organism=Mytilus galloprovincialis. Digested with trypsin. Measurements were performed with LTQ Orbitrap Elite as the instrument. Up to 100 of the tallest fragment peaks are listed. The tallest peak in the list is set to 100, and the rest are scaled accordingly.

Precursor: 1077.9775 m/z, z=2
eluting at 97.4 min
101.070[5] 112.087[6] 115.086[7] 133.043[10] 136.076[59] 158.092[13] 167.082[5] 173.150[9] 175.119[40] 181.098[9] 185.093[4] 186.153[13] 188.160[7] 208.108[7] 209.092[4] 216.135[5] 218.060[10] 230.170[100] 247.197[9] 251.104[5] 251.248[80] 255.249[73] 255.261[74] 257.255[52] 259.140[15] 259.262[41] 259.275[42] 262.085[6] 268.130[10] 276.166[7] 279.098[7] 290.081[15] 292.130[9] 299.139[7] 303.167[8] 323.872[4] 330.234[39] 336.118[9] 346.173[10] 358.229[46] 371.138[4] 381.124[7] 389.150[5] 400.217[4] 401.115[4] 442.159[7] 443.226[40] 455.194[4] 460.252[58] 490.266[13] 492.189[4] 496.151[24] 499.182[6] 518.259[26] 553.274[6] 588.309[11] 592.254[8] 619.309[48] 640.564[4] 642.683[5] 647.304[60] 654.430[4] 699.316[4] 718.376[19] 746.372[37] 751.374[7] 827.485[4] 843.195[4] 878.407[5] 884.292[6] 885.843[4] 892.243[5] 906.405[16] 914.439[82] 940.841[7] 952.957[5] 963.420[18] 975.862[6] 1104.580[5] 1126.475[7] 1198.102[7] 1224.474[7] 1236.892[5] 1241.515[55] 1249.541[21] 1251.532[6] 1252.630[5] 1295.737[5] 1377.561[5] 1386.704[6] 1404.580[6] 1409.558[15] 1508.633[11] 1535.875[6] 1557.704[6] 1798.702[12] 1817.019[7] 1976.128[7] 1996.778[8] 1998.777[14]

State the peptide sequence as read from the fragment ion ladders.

Charge 2+ and m/z 1077.9775 put the neutral mass of the precursor at 2153.940 Da.

y ions in order from the C-terminus, measured from water plus a proton (19.018):
y1 175.119: +156.101 = R
y2 276.166: +101.047 = T
y4 460.252: +184.086 = a gap consistent with P + S
y5 588.309: +128.057 = Q
y6 751.374: +163.065 = Y
y7 914.439: +163.065 = Y
y 1249.541: +335.102 = an unread stretch
y 1508.633: +259.092 = a gap consistent with C(+57.02) + V, or M + Q
Mass difference, last y ion to MH+: 646.31 = an unread stretch

b series (read from the N-terminus; start 1.007, a proton):
b1 358.229: +357.222 = Q with the terminal +229.16
b2 518.259: +160.030 = C(+57.02)
b3 647.304: +129.045 = E
b4 746.372: +99.068 = V
b5 906.405: +160.033 = C(+57.02)
b6 963.420: +57.015 = G
b7 1126.475: +163.055 = Y
b8 1241.515: +115.040 = D
b9 1404.580: +163.065 = Y

Together the steps give [+229.1629]-QC[+57.0215]EVC[+57.0215]GYDYYQ[gap 184.086]TR, with each open stretch written as its mass.

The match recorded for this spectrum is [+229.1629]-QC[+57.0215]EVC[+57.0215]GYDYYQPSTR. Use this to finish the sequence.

184.086: PS, 184.085 by calculation
The whole peptide comes to 2153.935 Da, against 2153.940 measured.

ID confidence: confident
Ions assigned: [(101.070, "Imm-Q"), (112.087, "Imm-R-NH3"), (133.043, "Imm-C(cam)"), (136.076, "Imm-Y"), (158.092, "y1-NH3"), (167.082, "int(PS-H2O)"), (175.119, "y1"), (185.093, "int(PS)"), (218.060, "int(C[+57.0215]G)"), (230.170, "tag ion"), (251.104, "int(YD-CO)"), (259.140, "y2-NH3"), (262.085, "int(C[+57.0215]E-CO)"), (276.166, "y2"), (279.098, "int(YD)"), (290.081, "int(C[+57.0215]E)"), (292.130, "int(YQ)"), (330.234, "a1"), (336.118, "int(GYD)"), (346.173, "y3-NH3"), (358.229, "b1"), (371.138, "int(C[+57.0215]EV-H2O)"), (381.124, "int(C[+57.0215]GY)"), (389.150, "int(C[+57.0215]EV)"), (442.159, "int(YDY)"), (443.226, "y4-NH3"), (455.194, "int(YYQ)"), (460.252, "y4"), (490.266, "a2"), (496.151, "int(C[+57.0215]GYD)"), (499.182, "int(GYDY)"), (518.259, "b2"), (588.309, "y5"), (619.309, "a3"), (647.304, "b3"), (718.376, "a4"), (746.372, "b4"), (751.374, "y6"), (878.407, "a5"), (906.405, "b5"), (914.439, "y7"), (963.420, "b6"), (1126.475, "b7"), (1224.474, "b8-NH3"), (1241.515, "b8"), (1249.541, "y10"), (1404.580, "b9"), (1508.633, "y12")]